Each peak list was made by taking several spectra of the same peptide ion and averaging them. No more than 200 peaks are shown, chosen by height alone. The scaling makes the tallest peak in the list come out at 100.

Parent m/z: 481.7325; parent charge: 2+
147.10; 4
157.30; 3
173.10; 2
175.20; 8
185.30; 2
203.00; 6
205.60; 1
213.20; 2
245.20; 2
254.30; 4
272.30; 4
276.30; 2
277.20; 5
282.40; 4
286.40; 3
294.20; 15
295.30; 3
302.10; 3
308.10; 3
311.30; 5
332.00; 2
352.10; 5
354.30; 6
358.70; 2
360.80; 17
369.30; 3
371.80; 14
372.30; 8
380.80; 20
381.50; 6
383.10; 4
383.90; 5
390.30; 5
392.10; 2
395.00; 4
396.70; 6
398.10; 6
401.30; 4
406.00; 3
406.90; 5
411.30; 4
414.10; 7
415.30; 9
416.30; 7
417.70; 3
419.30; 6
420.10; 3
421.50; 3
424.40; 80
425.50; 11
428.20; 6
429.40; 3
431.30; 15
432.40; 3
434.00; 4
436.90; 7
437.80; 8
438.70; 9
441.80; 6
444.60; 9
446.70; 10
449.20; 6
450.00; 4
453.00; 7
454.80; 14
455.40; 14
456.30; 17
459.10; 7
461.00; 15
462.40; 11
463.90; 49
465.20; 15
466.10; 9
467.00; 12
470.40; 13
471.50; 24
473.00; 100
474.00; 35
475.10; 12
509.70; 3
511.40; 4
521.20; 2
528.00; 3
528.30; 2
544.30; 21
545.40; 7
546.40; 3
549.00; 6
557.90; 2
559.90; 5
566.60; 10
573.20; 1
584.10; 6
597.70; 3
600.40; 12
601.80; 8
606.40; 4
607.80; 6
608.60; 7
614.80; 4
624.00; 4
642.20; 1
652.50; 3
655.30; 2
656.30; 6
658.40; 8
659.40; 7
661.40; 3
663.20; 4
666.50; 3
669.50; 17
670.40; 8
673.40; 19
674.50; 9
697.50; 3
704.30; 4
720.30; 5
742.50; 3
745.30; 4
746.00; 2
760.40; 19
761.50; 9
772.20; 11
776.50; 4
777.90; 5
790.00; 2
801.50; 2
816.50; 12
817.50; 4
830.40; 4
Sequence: DSSEIHFK (very strong)
Mods: none
Chemical formula: C42H63N11O15
Calculated mass: 961.4505 Da
Intensity explained: 33%
Bond coverage: 7 of 7
Ion assignments: 147.10: y1; 175.20: a2; 203.00: b2; 277.20: y2-NH3; 294.20: y2; 380.80: y6²⁺; 424.40: y7²⁺; 431.30: y3; 432.40: y3 isotope; 473.00: precursor-H2O²⁺; 544.30: y4; 545.40: y4 isotope; 673.40: y5; 674.50: y5 isotope; 760.40: y6; 761.50: y6 isotope; 816.50: b7; 817.50: b7 isotope; 830.40: y7-NH3

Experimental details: Species sampled: Homo sapiens. MS/MS fragmentation: CID. Fragment tolerance: 0.5 m/z.